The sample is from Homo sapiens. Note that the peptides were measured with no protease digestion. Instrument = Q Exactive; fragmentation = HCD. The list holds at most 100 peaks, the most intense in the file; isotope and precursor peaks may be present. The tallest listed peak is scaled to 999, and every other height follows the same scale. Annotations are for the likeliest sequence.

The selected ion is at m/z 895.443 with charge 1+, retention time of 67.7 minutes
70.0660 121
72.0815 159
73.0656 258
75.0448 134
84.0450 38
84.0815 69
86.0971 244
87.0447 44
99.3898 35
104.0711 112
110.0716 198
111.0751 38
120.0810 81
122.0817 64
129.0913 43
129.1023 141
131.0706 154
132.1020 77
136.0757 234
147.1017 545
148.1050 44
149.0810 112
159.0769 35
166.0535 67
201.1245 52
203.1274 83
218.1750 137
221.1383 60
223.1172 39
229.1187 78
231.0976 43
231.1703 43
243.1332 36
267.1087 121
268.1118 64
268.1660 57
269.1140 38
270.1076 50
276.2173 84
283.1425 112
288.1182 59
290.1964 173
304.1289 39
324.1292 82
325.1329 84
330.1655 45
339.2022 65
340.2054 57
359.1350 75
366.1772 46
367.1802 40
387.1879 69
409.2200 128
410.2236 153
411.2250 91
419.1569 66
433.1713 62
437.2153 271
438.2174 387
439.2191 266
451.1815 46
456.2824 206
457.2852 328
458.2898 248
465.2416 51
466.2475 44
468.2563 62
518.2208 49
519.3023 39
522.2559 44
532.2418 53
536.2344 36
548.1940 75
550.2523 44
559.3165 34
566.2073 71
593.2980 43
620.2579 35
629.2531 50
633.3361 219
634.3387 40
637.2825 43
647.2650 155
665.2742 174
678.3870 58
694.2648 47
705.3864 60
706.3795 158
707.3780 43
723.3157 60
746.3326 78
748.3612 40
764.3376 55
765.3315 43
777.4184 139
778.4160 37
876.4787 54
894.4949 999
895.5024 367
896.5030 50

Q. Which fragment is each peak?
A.
| m/z | ion |
|---|---|
| 132.1020 | y1 |
| 231.1703 | y2 |
| 231.0976 | b2 |
| 288.1182 | b3 |
| 451.1815 | b4 |
| 566.2073 | b5 |
| 665.2742 | b6 |
| 764.3376 | b7 |
| 433.1713 | b4-H2O |
| 548.1940 | b5-H2O |
| 647.2650 | b6-H2O |
| 746.3326 | b7-H2O |
| 637.2825 | a6 |
| 72.0815 | V immonium |
| 84.0450 | E-H2O immonium |
| 86.0971 | L/I immonium |
| 136.0757 | Y immonium |

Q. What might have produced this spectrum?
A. TEGYDVVL - 99%

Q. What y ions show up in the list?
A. y1 and y2.

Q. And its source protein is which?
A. Pleckstrin homology domain-containing family G member 1 (PLEKHG1, Q9ULL1), residues 270 to 277.